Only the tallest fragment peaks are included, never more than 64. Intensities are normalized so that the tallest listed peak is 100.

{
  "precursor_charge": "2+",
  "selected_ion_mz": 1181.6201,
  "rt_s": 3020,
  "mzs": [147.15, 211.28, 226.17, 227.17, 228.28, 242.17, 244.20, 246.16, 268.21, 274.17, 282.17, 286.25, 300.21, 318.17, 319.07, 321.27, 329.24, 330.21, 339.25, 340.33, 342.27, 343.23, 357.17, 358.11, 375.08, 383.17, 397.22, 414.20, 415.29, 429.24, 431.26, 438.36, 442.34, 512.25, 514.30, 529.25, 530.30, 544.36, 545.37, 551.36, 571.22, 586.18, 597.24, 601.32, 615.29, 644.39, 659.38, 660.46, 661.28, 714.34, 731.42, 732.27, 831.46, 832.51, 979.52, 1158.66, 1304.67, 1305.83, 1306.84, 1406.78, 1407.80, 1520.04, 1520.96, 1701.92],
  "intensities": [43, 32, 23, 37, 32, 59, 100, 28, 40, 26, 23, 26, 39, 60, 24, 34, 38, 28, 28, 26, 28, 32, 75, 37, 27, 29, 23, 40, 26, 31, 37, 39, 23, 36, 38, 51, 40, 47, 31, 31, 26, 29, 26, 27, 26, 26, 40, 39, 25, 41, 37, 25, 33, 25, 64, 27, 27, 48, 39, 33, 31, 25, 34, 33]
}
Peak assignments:
147.15	y1 +K
246.16	y2 +V
544.36	y5 +ANL
659.38	y6 +D
831.46	y8 +GD
1304.67	y13
286.25	b3 +ATL
414.20	b4 +Q
529.25	b5 +D
731.42	b7 +MA
342.27	y3-NH3
268.21	b3-H2O
397.22	b4-NH3
512.25	b5-NH3
714.34	b7-NH3
Likeliest peptide: ATLQDMAILTGGIVFGDDANLVK
Chance of being right: 0.99
Also possible: -
Mods: none
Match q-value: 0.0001
Source protein: Heat shock protein 60A (409384, A0A7M7R753)
Protein positions: 306-328
Residues the ladder does not order: A1-L3, M6-A7, I8-T10, G11-F15, G16-D17, A19-L21

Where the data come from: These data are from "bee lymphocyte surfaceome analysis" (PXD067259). Derived from Apis mellifera. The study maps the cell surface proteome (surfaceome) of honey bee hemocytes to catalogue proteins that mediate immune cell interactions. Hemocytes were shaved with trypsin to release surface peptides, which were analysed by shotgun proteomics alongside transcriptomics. The sample: material: hemocytes; extract: cell-surface tryptic shaving peptides. Proteins were cut into peptides with trypsin. MS2 spectra: HCD, acquired on Orbitrap Exploris 240. Expect fragment mass errors of up to 0.5 m/z.